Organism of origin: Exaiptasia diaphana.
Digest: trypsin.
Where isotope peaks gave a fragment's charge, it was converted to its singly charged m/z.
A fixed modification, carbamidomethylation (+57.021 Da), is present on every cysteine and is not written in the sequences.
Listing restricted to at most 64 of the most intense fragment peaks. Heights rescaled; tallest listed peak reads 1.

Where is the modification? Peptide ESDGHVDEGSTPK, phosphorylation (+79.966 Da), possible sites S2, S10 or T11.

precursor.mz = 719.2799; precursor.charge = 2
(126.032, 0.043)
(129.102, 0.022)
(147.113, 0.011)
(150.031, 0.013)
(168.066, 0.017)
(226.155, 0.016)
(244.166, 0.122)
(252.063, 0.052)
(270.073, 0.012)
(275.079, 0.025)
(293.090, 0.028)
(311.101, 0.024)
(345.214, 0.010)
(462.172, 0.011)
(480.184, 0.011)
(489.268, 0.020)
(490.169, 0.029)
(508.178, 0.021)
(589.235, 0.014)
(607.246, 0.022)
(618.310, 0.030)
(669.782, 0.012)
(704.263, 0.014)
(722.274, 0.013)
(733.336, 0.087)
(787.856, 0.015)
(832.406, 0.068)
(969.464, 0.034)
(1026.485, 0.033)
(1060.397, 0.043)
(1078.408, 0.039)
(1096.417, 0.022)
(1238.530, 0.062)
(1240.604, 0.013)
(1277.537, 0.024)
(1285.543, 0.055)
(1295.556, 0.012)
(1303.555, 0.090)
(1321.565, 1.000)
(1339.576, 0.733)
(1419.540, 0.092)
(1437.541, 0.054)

When tested against y7 at 733.336, y8 at 832.406 and y9 at 969.464, the placement at S2 holds and the placement at S10 does not. The signal assigned to y7 at 733.336, y8 at 832.406 and y9 at 969.464 is compatible with S2 and not with T11. The location is S2: ES(ph)DGHVDEGSTPK.

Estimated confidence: 99%
Marked peaks: 244.166 -> y2, 733.336 -> y7, 832.406 -> y8, 969.464 -> y9, 1026.485 -> y10, 618.310 -> y6, 1096.417 -> b11-H3PO4, 607.246 -> b6-H3PO4, 129.102 -> y1-H2O, 508.178 -> b5-H3PO4, 489.268 -> y5, 226.155 -> y2-H2O, 722.274 -> b7-H3PO4, 147.113 -> y1, 345.214 -> y3